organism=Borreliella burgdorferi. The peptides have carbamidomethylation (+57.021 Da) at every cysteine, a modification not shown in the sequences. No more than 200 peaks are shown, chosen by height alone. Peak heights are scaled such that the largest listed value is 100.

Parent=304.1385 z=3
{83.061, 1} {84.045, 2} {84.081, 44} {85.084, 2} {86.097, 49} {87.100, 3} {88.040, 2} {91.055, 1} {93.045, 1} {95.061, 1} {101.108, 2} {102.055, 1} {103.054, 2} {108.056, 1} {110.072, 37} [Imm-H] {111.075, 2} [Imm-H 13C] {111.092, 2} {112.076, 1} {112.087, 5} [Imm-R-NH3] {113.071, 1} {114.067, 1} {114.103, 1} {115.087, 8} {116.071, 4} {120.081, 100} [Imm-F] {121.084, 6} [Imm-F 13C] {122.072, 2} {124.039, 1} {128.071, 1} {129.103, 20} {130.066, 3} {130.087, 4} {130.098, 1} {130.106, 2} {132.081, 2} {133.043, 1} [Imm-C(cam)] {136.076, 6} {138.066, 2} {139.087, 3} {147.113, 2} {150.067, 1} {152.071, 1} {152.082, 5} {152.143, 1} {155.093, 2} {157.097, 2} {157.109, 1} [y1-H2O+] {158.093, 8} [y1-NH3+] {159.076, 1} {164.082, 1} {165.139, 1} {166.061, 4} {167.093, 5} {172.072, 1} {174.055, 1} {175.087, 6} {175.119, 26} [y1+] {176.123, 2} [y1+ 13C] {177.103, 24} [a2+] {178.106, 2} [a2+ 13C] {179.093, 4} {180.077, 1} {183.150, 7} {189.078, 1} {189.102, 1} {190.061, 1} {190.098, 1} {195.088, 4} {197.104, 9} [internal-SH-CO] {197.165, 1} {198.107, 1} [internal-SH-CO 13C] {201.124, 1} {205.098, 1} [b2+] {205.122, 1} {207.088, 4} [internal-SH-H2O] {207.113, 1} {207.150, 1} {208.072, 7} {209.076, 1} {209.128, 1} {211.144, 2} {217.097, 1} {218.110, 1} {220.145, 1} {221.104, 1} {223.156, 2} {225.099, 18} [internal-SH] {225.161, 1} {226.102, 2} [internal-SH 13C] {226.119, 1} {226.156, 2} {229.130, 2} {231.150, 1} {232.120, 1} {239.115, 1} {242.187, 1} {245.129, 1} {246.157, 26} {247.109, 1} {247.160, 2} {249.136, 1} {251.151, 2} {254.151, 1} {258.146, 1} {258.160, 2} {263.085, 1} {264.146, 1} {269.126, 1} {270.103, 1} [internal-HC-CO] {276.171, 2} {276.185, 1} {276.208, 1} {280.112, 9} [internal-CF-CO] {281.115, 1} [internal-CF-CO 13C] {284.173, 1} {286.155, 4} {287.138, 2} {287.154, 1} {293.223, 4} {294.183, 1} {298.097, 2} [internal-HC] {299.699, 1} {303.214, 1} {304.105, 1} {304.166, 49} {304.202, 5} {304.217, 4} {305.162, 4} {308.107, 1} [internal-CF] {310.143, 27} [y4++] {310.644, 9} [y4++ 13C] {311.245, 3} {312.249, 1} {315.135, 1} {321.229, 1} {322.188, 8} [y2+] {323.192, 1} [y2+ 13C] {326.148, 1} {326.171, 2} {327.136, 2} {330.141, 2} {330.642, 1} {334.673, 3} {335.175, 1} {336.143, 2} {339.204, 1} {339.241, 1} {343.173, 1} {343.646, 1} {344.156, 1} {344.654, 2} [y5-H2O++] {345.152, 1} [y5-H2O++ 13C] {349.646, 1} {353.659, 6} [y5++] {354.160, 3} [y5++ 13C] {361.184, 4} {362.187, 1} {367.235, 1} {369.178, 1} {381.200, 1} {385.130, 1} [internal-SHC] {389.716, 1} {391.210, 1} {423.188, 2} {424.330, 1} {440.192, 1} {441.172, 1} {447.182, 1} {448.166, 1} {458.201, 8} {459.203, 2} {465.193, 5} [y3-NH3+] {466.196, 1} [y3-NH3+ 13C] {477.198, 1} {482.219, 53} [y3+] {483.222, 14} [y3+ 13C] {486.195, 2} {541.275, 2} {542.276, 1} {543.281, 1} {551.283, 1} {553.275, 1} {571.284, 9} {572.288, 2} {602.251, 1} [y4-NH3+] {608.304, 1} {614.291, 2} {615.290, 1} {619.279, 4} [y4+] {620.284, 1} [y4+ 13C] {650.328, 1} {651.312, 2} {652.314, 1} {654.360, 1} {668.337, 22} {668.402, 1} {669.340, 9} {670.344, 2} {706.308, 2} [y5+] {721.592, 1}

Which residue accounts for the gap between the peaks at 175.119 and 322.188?
A difference of 147.069 is observed; it matches phenylalanine (F), residue mass 147.068.

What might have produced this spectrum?
1) GFSHCFR [secure, 99%]

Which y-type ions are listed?
y1, y2, y3, y4 and y5.

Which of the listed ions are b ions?
b2.

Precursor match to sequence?
The m/z calculates to 304.1378, so the error is +2.3 ppm.

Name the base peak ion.
Assignment for m/z 120.081: Imm-F, i.e. the immonium ion of phenylalanine.